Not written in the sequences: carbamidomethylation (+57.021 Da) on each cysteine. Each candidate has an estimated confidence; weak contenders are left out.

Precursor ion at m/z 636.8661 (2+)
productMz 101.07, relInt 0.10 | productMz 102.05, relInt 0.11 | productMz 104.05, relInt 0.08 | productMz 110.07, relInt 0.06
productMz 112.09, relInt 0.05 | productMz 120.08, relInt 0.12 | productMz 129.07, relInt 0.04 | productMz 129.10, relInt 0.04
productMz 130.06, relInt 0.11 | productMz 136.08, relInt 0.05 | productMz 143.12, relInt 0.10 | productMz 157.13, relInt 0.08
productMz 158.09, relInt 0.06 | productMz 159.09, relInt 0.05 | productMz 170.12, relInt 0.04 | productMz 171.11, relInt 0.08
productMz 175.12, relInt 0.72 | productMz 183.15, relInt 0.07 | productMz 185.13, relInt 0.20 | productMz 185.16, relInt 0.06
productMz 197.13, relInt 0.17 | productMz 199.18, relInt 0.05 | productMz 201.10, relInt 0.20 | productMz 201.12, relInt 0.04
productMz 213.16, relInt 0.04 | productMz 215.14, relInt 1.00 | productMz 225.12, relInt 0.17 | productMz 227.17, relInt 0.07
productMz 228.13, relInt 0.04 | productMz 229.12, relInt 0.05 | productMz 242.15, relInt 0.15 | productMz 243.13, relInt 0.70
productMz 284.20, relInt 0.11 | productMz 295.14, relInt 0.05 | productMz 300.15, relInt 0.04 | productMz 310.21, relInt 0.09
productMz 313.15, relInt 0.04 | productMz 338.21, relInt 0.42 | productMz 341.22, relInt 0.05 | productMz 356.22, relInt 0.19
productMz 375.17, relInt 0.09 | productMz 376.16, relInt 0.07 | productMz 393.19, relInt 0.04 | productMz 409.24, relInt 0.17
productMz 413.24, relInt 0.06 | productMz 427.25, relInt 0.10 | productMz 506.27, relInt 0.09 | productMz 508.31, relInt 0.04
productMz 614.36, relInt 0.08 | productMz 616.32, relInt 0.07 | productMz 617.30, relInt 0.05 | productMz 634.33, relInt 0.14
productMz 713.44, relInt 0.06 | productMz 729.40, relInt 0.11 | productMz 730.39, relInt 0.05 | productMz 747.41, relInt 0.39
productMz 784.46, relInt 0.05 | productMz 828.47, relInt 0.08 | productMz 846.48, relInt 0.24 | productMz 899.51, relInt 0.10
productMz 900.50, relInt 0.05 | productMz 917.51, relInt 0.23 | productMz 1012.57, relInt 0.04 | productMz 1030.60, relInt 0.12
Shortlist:
1) ELLAVLQLW[Dioxidation]R: strong, 90%
PTMs: dioxidation on W9
Molecular formula: C59H97N15O16
Mass error: -4.8 ppm
Intensity explained: 77%
Backbone bonds with an ion: 8 of 9
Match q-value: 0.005
Order not fixed by the main ion series: E1-L2
Marked peaks: 101.07 -> imm Q | 102.05 -> a1 | 112.09 -> imm R-17 | 143.12 -> int. AV-28 | 157.13 -> int. LA-28 | 158.09 -> y1-17 | 159.09 -> imm W | 171.11 -> int. AV | 175.12 -> y1 | 185.13 -> int. LA | 185.16 -> int. VL-28 | 199.18 -> int. LL-28 | 213.16 -> int. VL | 215.14 -> a2 | 225.12 -> b2-18 | 227.17 -> int. LL | 242.15 -> int. LQ | 243.13 -> b2 | 284.20 -> int. LAV | 338.21 -> b3-18 | 341.22 -> int. VLQ | 356.22 -> b3 | 375.17 -> y2-18 | 376.16 -> y2-17 | 393.19 -> y2 | 409.24 -> b4-18 | 427.25 -> b4 | 506.27 -> y3 | 508.31 -> b5-18 | 616.32 -> y4-18 | 617.30 -> y4-17 | 634.33 -> y4 | 747.41 -> y5 | 846.48 -> y6 | 900.50 -> y7-17 | 917.51 -> y7 | 1030.60 -> y8

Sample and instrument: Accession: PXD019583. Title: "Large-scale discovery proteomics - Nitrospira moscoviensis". The sample originates from Nitrospira moscoviensis. Sample details: run type: fraction series; strain: M-1; genome: NZ_CP011801.1; material: cells; medium: NOB mineral salts medium with nitrite; setting: membrane bioreactor, steady state; extract: soluble protein fraction, high pH reversed-phase fractionated; fraction: high pH fraction 8. Proteins were subjected to digestion with trypsin. The data come from Q Exactive.